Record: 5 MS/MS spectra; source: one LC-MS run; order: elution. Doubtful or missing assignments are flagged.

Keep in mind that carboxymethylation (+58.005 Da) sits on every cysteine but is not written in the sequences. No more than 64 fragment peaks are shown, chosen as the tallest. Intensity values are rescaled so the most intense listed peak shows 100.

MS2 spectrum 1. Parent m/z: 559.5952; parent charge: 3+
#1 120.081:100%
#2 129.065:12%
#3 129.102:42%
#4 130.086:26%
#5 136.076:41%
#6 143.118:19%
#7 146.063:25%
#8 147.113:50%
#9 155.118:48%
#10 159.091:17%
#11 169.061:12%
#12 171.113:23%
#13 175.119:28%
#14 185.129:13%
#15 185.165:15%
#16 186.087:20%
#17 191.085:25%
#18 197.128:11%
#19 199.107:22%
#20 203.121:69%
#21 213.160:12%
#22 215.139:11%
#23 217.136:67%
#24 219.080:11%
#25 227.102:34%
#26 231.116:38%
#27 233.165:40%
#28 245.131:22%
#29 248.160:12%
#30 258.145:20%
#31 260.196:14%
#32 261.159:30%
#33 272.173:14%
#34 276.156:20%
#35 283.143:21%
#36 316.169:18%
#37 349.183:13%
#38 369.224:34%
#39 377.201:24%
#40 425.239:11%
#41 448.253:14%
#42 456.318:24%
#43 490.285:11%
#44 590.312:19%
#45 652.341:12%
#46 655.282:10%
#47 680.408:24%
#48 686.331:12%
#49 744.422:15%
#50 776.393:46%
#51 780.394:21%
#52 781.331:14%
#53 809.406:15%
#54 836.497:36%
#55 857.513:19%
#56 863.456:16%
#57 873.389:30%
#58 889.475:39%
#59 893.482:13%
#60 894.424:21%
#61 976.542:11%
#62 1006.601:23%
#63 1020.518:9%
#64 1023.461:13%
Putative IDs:
* MSSPCHIEMILTEK (0.90)
Fragment assignments:
#1 120.081:100% <?>
#2 129.065:12% <?>
#3 129.102:42% <y(1)-H2O>
#4 130.086:26% <y(1)-NH3>
#5 136.076:41% <?>
#6 143.118:19% <?>
#7 146.063:25% <?>
#8 147.113:50% <y(1)>
#9 155.118:48% <?>
#10 159.091:17% <?>
#11 169.061:12% <?>
#12 171.113:23% <?>
#13 175.119:28% <?>
#14 185.129:13% <?>
#15 185.165:15% <?>
#16 186.087:20% <?>
#17 191.085:25% <a(2)>
#18 197.128:11% <?>
#19 199.107:22% <?>
#20 203.121:69% <?>
#21 213.160:12% <?>
#22 215.139:11% <?>
#23 217.136:67% <?>
#24 219.080:11% <b(2)>
#25 227.102:34% <?>
#26 231.116:38% <?>
#27 233.165:40% <?>
#28 245.131:22% <?>
#29 248.160:12% <?>
#30 258.145:20% <y(2)-H2O>
#31 260.196:14% <?>
#32 261.159:30% <?>
#33 272.173:14% <?>
#34 276.156:20% <y(2)>
#35 283.143:21% <?>
#36 316.169:18% <?>
#37 349.183:13% <?>
#38 369.224:34% <?>
#39 377.201:24% <y(3)>
#40 425.239:11% <?>
#41 448.253:14% <?>
#42 456.318:24% <?>
#43 490.285:11% <y(4)>
#44 590.312:19% <?>
#45 652.341:12% <?>
#46 655.282:10% <?>
#47 680.408:24% <?>
#48 686.331:12% <y(11)^2>
#49 744.422:15% <?>
#50 776.393:46% <?>
#51 780.394:21% <?>
#52 781.331:14% <?>
#53 809.406:15% <?>
#54 836.497:36% <?>
#55 857.513:19% <?>
#56 863.456:16% <y(7)>
#57 873.389:30% <?>
#58 889.475:39% <?>
#59 893.482:13% <?>
#60 894.424:21% <?>
#61 976.542:11% <y(8)>
#62 1006.601:23% <?>
#63 1020.518:9% <?>
#64 1023.461:13% <?>

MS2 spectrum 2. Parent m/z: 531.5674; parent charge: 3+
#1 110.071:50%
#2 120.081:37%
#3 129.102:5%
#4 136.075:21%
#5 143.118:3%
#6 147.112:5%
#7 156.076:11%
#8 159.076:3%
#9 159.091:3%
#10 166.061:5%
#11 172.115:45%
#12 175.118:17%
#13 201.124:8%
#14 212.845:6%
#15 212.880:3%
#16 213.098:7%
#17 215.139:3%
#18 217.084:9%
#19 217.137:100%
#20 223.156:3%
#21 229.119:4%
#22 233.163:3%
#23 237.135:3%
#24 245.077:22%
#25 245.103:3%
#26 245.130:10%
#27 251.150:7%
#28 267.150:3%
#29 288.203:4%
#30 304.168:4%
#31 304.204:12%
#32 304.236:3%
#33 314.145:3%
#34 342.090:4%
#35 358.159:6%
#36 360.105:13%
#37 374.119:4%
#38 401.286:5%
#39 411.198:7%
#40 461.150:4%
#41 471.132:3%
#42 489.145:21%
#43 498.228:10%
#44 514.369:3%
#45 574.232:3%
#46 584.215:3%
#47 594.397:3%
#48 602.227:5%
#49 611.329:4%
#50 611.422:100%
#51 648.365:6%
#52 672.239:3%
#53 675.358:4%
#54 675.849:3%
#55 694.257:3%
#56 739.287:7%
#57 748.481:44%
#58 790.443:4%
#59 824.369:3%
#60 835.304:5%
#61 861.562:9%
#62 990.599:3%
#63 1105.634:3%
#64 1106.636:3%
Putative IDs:
* VHCCLYFISPTGH (0.80)
Fragment assignments:
#1 110.071:50% <imm(H)>
#2 120.081:37% <imm(F)>
#3 129.102:5% <?>
#4 136.075:21% <imm(Y)>
#5 143.118:3% <?>
#6 147.112:5% <?>
#7 156.076:11% <y(1)>
#8 159.076:3% <?>
#9 159.091:3% <?>
#10 166.061:5% <?>
#11 172.115:45% <?>
#12 175.118:17% <?>
#13 201.124:8% <?>
#14 212.845:6% <?>
#15 212.880:3% <?>
#16 213.098:7% <y(2)>
#17 215.139:3% <?>
#18 217.084:9% <?>
#19 217.137:100% <?>
#20 223.156:3% <?>
#21 229.119:4% <?>
#22 233.163:3% <?>
#23 237.135:3% <b(2)>
#24 245.077:22% <?>
#25 245.103:3% <?>
#26 245.130:10% <?>
#27 251.150:7% <?>
#28 267.150:3% <?>
#29 288.203:4% <?>
#30 304.168:4% <?>
#31 304.204:12% <?>
#32 304.236:3% <?>
#33 314.145:3% <y(3)>
#34 342.090:4% <?>
#35 358.159:6% <?>
#36 360.105:13% <?>
#37 374.119:4% <?>
#38 401.286:5% <?>
#39 411.198:7% <y(4)>
#40 461.150:4% <?>
#41 471.132:3% <?>
#42 489.145:21% <?>
#43 498.228:10% <y(5)>
#44 514.369:3% <?>
#45 574.232:3% <?>
#46 584.215:3% <?>
#47 594.397:3% <?>
#48 602.227:5% <?>
#49 611.329:4% <?>
#50 611.422:100% <?>
#51 648.365:6% <?>
#52 672.239:3% <b(5)>
#53 675.358:4% <?>
#54 675.849:3% <?>
#55 694.257:3% <?>
#56 739.287:7% <?>
#57 748.481:44% <?>
#58 790.443:4% <?>
#59 824.369:3% <?>
#60 835.304:5% <b(6)>
#61 861.562:9% <?>
#62 990.599:3% <?>
#63 1105.634:3% <?>
#64 1106.636:3% <?>

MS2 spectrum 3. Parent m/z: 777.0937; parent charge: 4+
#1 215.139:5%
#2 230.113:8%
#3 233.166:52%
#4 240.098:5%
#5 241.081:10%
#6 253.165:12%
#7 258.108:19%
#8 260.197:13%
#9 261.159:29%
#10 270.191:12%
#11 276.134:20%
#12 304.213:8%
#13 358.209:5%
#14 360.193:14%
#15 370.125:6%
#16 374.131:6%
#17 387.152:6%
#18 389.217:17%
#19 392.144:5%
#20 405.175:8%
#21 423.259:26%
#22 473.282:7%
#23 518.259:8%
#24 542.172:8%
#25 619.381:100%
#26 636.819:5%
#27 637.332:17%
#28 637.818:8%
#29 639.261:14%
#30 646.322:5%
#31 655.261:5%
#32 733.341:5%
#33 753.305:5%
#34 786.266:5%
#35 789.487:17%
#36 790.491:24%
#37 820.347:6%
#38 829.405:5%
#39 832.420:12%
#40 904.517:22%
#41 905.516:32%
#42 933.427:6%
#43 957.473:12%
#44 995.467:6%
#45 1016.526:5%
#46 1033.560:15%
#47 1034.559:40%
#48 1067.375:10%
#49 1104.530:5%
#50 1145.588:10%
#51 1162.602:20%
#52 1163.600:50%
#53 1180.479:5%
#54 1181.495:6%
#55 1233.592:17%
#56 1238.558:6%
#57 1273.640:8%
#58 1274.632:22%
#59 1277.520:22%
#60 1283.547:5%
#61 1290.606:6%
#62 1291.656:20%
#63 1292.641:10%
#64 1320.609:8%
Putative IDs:
* KTQPYDVYDQVEFDVPIGSHGDCYDR picked at isotope +1 (0.90)
Fragment assignments:
#1 215.139:5% <?>
#2 230.113:8% <?>
#3 233.166:52% <?>
#4 240.098:5% <?>
#5 241.081:10% <?>
#6 253.165:12% <?>
#7 258.108:19% <?>
#8 260.197:13% <?>
#9 261.159:29% <?>
#10 270.191:12% <?>
#11 276.134:20% <?>
#12 304.213:8% <?>
#13 358.209:5% <b(3)>
#14 360.193:14% <?>
#15 370.125:6% <?>
#16 374.131:6% <?>
#17 387.152:6% <?>
#18 389.217:17% <?>
#19 392.144:5% <?>
#20 405.175:8% <?>
#21 423.259:26% <?>
#22 473.282:7% <?>
#23 518.259:8% <?>
#24 542.172:8% <?>
#25 619.381:100% <?>
#26 636.819:5% <?>
#27 637.332:17% <?>
#28 637.818:8% <?>
#29 639.261:14% <y(11)^2>
#30 646.322:5% <?>
#31 655.261:5% <?>
#32 733.341:5% <b(6)>
#33 753.305:5% <?>
#34 786.266:5% <y(6)>
#35 789.487:17% <?>
#36 790.491:24% <?>
#37 820.347:6% <?>
#38 829.405:5% <?>
#39 832.420:12% <b(7)>
#40 904.517:22% <?>
#41 905.516:32% <?>
#42 933.427:6% <?>
#43 957.473:12% <?>
#44 995.467:6% <b(8)>
#45 1016.526:5% <?>
#46 1033.560:15% <?>
#47 1034.559:40% <?>
#48 1067.375:10% <y(9)>
#49 1104.530:5% <?>
#50 1145.588:10% <?>
#51 1162.602:20% <?>
#52 1163.600:50% <?>
#53 1180.479:5% <y(10)>
#54 1181.495:6% <?>
#55 1233.592:17% <?>
#56 1238.558:6% <b(10)>
#57 1273.640:8% <?>
#58 1274.632:22% <?>
#59 1277.520:22% <y(11)>
#60 1283.547:5% <?>
#61 1290.606:6% <?>
#62 1291.656:20% <?>
#63 1292.641:10% <?>
#64 1320.609:8% <b(11)-NH3>

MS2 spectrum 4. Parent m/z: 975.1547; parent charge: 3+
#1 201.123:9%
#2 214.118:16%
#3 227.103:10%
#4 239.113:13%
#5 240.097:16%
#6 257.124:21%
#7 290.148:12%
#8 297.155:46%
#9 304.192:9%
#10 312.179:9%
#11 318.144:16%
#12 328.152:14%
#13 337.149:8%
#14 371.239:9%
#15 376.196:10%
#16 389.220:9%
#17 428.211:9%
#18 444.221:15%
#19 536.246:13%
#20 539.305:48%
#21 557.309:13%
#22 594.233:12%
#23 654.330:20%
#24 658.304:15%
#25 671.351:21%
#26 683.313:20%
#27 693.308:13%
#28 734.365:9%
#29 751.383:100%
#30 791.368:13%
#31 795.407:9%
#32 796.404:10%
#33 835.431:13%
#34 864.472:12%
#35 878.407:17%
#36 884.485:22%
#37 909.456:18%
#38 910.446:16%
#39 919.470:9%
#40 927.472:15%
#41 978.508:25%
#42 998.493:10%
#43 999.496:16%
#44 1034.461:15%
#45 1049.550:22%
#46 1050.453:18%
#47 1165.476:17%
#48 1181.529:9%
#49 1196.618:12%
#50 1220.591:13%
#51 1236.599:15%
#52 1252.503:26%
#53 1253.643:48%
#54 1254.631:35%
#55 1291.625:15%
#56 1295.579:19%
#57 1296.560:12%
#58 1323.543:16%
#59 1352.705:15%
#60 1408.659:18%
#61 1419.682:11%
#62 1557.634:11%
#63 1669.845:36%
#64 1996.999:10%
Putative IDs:
* QQPAQFINPETPGYVGFANLPN[Deamidated]QVHR (0.95)
Fragment assignments:
#1 201.123:9% <?>
#2 214.118:16% <?>
#3 227.103:10% <int. PE>
#4 239.113:13% <b(2)-H2O>
#5 240.097:16% <b(2)-NH3>
#6 257.124:21% <b(2)>
#7 290.148:12% <?>
#8 297.155:46% <int. QPA>
#9 304.192:9% <?>
#10 312.179:9% <y(2)>
#11 318.144:16% <int. PGY>
#12 328.152:14% <int. PET>
#13 337.149:8% <b(3)-NH3>
#14 371.239:9% <?>
#15 376.196:10% <y(6)^2>
#16 389.220:9% <int. QFI>
#17 428.211:9% <?>
#18 444.221:15% <?>
#19 536.246:13% <b(5)-NH3>
#20 539.305:48% <y(4)>
#21 557.309:13% <int. PAQFI>
#22 594.233:12% <?>
#23 654.330:20% <y(5)>
#24 658.304:15% <?>
#25 671.351:21% <int. PAQFIN>
#26 683.313:20% <b(6)-NH3>
#27 693.308:13% <?>
#28 734.365:9% <y(6)-NH3>
#29 751.383:100% <y(6)>
#30 791.368:13% <?>
#31 795.407:9% <b(7)-H2O>
#32 796.404:10% <b(7)-NH3>
#33 835.431:13% <y(15)^2>
#34 864.472:12% <y(7)>
#35 878.407:17% <?>
#36 884.485:22% <?>
#37 909.456:18% <b(8)-H2O>
#38 910.446:16% <b(8)-NH3>
#39 919.470:9% <?>
#40 927.472:15% <b(8)>
#41 978.508:25% <y(8)>
#42 998.493:10% <?>
#43 999.496:16% <?>
#44 1034.461:15% <?>
#45 1049.550:22% <y(9)>
#46 1050.453:18% <?>
#47 1165.476:17% <?>
#48 1181.529:9% <?>
#49 1196.618:12% <y(10)>
#50 1220.591:13% <?>
#51 1236.599:15% <b(11)-H2O>
#52 1252.503:26% <?>
#53 1253.643:48% <y(11)>
#54 1254.631:35% <b(11)>
#55 1291.625:15% <?>
#56 1295.579:19% <?>
#57 1296.560:12% <?>
#58 1323.543:16% <?>
#59 1352.705:15% <y(12)>
#60 1408.659:18% <?>
#61 1419.682:11% <?>
#62 1557.634:11% <?>
#63 1669.845:36% <y(15)>
#64 1996.999:10% <y(18)>

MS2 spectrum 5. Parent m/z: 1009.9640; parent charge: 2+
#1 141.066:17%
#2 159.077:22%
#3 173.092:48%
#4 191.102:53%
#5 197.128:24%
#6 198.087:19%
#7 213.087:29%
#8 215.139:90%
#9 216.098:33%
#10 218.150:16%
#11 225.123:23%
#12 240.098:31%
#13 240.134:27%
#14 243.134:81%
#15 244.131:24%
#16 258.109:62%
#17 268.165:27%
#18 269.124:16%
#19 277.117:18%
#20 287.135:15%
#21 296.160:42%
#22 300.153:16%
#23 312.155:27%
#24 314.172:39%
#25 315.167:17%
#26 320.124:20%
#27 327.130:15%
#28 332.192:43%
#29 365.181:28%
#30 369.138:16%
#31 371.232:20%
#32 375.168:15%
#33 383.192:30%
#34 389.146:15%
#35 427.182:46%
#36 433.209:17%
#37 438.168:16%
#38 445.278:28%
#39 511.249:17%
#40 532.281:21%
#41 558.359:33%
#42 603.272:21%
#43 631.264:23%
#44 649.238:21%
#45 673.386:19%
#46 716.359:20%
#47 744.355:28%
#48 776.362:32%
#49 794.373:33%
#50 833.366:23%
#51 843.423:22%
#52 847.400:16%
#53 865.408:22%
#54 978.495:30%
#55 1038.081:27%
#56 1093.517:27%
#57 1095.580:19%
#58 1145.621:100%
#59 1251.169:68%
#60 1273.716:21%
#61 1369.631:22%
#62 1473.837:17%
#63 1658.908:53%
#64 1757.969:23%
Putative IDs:
* EKLCYVALDFEQEMATA (0.90)
Fragment assignments:
#1 141.066:17% <?>
#2 159.077:22% <?>
#3 173.092:48% <y(2)-H2O>
#4 191.102:53% <y(2)>
#5 197.128:24% <?>
#6 198.087:19% <?>
#7 213.087:29% <?>
#8 215.139:90% <?>
#9 216.098:33% <?>
#10 218.150:16% <?>
#11 225.123:23% <?>
#12 240.098:31% <?>
#13 240.134:27% <b(2)-H2O>
#14 243.134:81% <?>
#15 244.131:24% <y(3)-H2O>
#16 258.109:62% <?>
#17 268.165:27% <?>
#18 269.124:16% <?>
#19 277.117:18% <?>
#20 287.135:15% <?>
#21 296.160:42% <?>
#22 300.153:16% <?>
#23 312.155:27% <?>
#24 314.172:39% <?>
#25 315.167:17% <?>
#26 320.124:20% <?>
#27 327.130:15% <?>
#28 332.192:43% <?>
#29 365.181:28% <?>
#30 369.138:16% <?>
#31 371.232:20% <b(3)>
#32 375.168:15% <y(4)-H2O>
#33 383.192:30% <?>
#34 389.146:15% <?>
#35 427.182:46% <?>
#36 433.209:17% <?>
#37 438.168:16% <?>
#38 445.278:28% <?>
#39 511.249:17% <?>
#40 532.281:21% <?>
#41 558.359:33% <?>
#42 603.272:21% <?>
#43 631.264:23% <?>
#44 649.238:21% <?>
#45 673.386:19% <?>
#46 716.359:20% <?>
#47 744.355:28% <?>
#48 776.362:32% <b(6)-H2O>
#49 794.373:33% <b(6)>
#50 833.366:23% <?>
#51 843.423:22% <?>
#52 847.400:16% <b(7)-H2O>
#53 865.408:22% <b(7)>
#54 978.495:30% <b(8)>
#55 1038.081:27% <?>
#56 1093.517:27% <b(9)>
#57 1095.580:19% <?>
#58 1145.621:100% <?>
#59 1251.169:68% <?>
#60 1273.716:21% <?>
#61 1369.631:22% <b(11)>
#62 1473.837:17% <?>
#63 1658.908:53% <?>
#64 1757.969:23% <?>

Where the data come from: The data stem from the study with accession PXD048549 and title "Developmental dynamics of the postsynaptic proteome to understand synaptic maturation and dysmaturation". Species listed for the study: Callithrix jacchus and Mus musculus. Experimental condition: health: normal; time: adult; extract: postsynaptic density fraction. The proteins underwent trypsin digestion. Note that the data were acquired on Q Exactive HF-X with HCD fragmentation.